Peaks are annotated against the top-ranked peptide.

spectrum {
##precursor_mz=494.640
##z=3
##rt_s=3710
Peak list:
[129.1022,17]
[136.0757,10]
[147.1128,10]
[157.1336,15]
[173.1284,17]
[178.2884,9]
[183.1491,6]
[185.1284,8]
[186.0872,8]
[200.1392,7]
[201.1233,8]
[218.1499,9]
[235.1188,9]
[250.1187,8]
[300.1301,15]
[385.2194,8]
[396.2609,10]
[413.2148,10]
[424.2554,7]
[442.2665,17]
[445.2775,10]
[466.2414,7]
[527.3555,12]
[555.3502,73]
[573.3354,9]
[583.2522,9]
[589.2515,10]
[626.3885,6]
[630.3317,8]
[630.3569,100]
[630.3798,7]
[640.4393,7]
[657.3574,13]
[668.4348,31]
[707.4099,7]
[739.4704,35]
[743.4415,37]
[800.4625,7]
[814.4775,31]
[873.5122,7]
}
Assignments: y1-H2O 129.1022, y1 147.1128, int(LA-CO) 157.1336, int(LA) 185.1284, int(GQ) 186.0872, y2-H2O 200.1392, y2-NH3 201.1233, y2 218.1499, int(GQN) 300.1301, int(LGQN) 413.2148, b4-H2O 424.2554, b4 442.2665, y4 445.2775, a5 527.3555, b5 555.3502, y5 573.3354, y6 630.3569, a6 640.4393, b6 668.4348, b7 739.4704, y7 743.4415, y8 814.4775
Best hit: KVVDILALGQNIAK
Reliability: 99%
Also possible: none in contention
Molecular formula: C67H120N18O19; Theoretical neutral mass: 1480.8977 Da; Explained intensity: 75%; Source protein: UvrABC system protein B (uvrB, P0A8F9); Protein's organism: Escherichia coli; Precursor neutral mass: 1480.898 Da

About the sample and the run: Species of origin: Escherichia coli. Sample details: run type: fraction series; strain: K12; material: affinity pull-down eluate from cell lysate; genotype: SPA-tagged nusG; treatment: anti-FLAG pull-down, bait NusG; extract: sulfo-SDA crosslinked tryptic peptides, peptide size exclusion fraction; fraction: SEC fraction 10. Enzyme used for proteolysis: trypsin. The instrument in this experiment was Orbitrap Fusion Lumos.